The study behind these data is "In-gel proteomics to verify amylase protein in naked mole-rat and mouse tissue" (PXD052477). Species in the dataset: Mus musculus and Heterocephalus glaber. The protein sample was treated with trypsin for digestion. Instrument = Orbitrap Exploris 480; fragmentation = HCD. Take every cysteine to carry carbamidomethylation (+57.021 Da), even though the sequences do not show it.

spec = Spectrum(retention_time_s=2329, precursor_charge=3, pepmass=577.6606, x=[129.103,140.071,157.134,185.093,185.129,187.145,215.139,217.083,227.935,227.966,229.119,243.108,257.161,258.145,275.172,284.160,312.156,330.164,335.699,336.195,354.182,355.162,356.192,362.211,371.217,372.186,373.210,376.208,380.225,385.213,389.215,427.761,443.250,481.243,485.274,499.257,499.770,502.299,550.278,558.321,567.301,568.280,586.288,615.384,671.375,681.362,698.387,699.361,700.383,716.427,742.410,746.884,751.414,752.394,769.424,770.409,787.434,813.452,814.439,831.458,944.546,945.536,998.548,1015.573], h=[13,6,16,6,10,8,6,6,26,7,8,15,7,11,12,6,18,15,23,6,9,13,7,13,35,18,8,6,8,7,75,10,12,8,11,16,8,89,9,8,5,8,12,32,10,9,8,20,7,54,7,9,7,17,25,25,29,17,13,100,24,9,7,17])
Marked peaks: 275.172 [y2 +QK]; 389.215 [y3 +N]; 502.299 [y4 +I]; 615.384 [y5 +I]; 716.427 [y6 +T]; 831.458 [y7 +D]; 944.546 [y8 +I]; 1015.573 [y9 +A]; 787.434 [b8]; 129.103 [y1-H2O]; 257.161 [y2-H2O]; 258.145 [y2-NH3]; 372.186 [y3-NH3]; 485.274 [y4-NH3]; 813.452 [y7-H2O]; 998.548 [y9-NH3]; 586.288 [b6-NH3]; 698.387 [b7-H2O]; 699.361 [b7-NH3]; 769.424 [b8-H2O]; 770.409 [b8-NH3]; 385.213 [b8-H2O(2+)]; 157.134 [int(IA-CO)]; 185.129 [int(IA)]; 187.145 [int(TI-CO)]; 215.139 [int(TI)]; 217.083 [int(DT)]; 229.119 [int(ID)]; 243.108 [int(NQ)]; 312.156 [int(IDT-H2O)]; 330.164 [int(IDT)]; 356.192 [int(INQ)]; 373.210 [int(TSIA)]; 443.250 [int(IDTI)]
Putative IDs:
* QTGKTSIAIDTIINQK (very high)
Mods: none
Backbone bonds with an ion: 8 of 15
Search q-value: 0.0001
Order taken from the database: Q1-I7, Q15-K16